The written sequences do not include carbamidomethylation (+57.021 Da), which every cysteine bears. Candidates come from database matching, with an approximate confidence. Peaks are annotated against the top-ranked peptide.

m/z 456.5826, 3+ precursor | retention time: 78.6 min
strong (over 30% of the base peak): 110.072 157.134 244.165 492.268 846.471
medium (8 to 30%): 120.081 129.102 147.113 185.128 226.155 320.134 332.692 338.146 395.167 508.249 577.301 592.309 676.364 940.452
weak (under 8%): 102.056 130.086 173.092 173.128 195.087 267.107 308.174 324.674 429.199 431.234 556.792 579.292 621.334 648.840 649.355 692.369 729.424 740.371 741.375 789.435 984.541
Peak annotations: -
Likeliest peptide: not identified

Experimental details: The peptides result from digestion with trypsin. The instrument in this experiment was Q Exactive; ions were fragmented by HCD.